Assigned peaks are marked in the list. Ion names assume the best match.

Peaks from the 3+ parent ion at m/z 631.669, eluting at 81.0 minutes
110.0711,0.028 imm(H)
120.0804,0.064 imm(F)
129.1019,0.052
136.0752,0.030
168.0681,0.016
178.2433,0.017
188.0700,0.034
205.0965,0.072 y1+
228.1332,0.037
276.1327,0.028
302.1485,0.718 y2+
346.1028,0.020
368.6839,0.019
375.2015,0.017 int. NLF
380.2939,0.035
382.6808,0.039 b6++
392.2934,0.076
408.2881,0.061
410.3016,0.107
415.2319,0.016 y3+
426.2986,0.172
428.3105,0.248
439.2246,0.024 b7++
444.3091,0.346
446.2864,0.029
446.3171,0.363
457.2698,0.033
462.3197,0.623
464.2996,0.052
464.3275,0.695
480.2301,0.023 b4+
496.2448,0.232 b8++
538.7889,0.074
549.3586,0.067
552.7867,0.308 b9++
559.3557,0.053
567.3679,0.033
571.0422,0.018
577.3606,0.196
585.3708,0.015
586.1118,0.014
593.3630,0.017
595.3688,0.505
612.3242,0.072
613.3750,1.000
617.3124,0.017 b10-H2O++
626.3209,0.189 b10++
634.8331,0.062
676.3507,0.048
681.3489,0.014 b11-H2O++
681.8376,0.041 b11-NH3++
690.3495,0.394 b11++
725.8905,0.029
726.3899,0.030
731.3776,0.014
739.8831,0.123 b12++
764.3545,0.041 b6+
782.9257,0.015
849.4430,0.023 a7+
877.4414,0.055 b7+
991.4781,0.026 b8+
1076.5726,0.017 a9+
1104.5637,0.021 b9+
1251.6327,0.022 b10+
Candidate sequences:
  HARDFHINLFQVLPW (prob. 99%)
PTMs: none
Bonds covered: 10 of 14
From protein: Complement factor B (CFB, P00751)
Position in protein: 737-751
Organism: Homo sapiens
Neutral mass: 1891.985 Da
Order not fixed by the main ion series: H1-D4, F5-H6

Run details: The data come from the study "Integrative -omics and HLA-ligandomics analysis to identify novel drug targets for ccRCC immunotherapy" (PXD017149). Derived from Homo sapiens. Recorded for this sample: material: tumor tissue; clinical group: clear cell renal cell carcinoma; extract: HLA class II peptides (Tü39 and L243 immunoprecipitation). Proteolytic digestion was not part of the sample preparation. The instrument was LTQ Orbitrap, and the fragmentation method was HCD.